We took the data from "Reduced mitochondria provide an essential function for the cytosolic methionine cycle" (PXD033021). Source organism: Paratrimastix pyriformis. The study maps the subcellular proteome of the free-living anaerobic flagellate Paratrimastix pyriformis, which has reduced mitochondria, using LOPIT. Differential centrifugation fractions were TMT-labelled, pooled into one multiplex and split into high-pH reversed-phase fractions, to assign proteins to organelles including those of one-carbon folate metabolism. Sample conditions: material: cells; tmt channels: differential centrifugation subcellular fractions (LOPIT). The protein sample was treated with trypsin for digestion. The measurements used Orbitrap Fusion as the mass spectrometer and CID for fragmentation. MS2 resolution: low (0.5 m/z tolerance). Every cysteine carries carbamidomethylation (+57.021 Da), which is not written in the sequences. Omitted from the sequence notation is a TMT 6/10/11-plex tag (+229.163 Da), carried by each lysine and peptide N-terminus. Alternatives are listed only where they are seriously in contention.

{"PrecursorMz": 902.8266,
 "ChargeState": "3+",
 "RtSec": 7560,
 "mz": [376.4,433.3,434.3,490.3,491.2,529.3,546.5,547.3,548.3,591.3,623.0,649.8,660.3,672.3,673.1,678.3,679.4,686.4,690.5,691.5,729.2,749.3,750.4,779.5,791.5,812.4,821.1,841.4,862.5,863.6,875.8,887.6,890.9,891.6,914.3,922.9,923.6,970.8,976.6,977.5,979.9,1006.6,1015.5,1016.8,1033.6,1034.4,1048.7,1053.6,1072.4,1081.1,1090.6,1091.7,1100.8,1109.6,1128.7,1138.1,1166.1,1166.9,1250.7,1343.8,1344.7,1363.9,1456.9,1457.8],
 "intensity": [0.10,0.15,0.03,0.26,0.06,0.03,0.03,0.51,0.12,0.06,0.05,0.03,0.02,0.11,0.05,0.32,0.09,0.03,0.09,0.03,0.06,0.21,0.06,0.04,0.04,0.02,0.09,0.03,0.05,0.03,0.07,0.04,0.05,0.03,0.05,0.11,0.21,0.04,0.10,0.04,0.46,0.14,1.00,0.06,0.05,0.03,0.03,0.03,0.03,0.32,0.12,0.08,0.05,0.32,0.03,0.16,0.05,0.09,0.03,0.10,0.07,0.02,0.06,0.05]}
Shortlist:
1. M(ox)TIVTNAGGPGVLTTDALAMGGGK (confidence 0.99)
PTMs: oxidation on M1 | Mass error: +3.0 ppm | Share of listed intensity explained: 71% | Cleavages seen: 17 of 23 | Species: Paratrimastix pyriformis | Order not fixed by the main ion series: M1-I3, N6-A7, P10-V12, D16-A17
Fragment annotation: 376.4 -> y1 | 433.3 -> y2 | 434.3 -> y2 isotope | 490.3 -> y3 | 491.2 -> y3 isotope | 529.3 -> y4-H2O | 547.3 -> y4 | 548.3 -> y4 isotope | 591.3 -> b3 | 672.3 -> b12++ or b4-H2O | 678.3 -> y5 | 679.4 -> y5 isotope | 690.5 -> b4 | 691.5 -> b4 isotope | 729.2 -> b13++ | 749.3 -> y6 | 750.4 -> y6 isotope | 779.5 -> b14++ | 791.5 -> b5 | 821.1 -> b15-H2O++ | 862.5 -> y7 | 863.6 -> y7 isotope | 922.9 -> b17++ | 976.6 -> b7 | 977.5 -> b7 isotope | 979.9 -> b18++ | 1015.5 -> b19++ | 1033.6 -> b8 | 1034.4 -> b8 isotope | 1048.7 -> y9 | 1090.6 -> b9 | 1091.7 -> b9 isotope | 1128.7 -> b22-H2O++ | 1250.7 -> y11 | 1343.8 -> b12 | 1344.7 -> b12 isotope | 1363.9 -> y12 | 1456.9 -> b13 | 1457.8 -> b13 isotope